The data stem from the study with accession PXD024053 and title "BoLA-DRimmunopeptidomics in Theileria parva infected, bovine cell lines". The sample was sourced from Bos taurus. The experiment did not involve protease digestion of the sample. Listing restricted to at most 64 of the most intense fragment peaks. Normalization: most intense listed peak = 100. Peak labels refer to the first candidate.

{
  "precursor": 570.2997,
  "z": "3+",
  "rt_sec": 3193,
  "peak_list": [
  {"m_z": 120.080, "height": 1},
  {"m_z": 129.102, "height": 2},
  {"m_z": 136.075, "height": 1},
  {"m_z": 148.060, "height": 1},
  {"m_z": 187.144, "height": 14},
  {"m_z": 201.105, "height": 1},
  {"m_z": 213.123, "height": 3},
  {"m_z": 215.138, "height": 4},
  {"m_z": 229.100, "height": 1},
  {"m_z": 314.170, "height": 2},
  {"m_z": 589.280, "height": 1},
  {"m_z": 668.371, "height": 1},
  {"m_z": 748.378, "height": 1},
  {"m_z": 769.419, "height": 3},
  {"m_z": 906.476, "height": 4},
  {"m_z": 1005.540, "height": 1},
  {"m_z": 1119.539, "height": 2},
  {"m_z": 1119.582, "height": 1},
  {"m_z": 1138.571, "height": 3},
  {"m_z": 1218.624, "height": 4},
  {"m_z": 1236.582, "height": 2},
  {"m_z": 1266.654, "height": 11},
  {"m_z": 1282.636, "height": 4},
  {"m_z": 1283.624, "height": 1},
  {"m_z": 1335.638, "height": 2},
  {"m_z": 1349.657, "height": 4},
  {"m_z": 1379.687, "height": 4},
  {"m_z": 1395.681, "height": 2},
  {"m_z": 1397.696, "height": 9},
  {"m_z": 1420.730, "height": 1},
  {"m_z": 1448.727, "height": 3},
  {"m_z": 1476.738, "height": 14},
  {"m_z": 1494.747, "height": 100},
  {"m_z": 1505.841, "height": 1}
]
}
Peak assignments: {"y2 +PP": 213.12, "y6": 668.37, "y7 +T": 769.42, "y8 +H": 906.48, "y9 +V": 1005.54, "y10 +N": 1119.58, "y11 +F": 1266.65, "y12 +M": 1397.70, "y13 +P": 1494.75, "b2 +TL": 215.14, "y12-18": 1379.69, "y13-18": 1476.74, "a2": 187.14, "int. PM-28": 201.11, "int. PM": 229.10, "int. PMFNV": 589.28, "imm F": 120.08}
Proposed peptide: TLPMFNVHTGERLPP
Estimated probability: 99%
Share of listed intensity explained: 82%; Backbone bonds with an ion: 9 of 14; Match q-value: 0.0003; Neutral mass: 1707.877 Da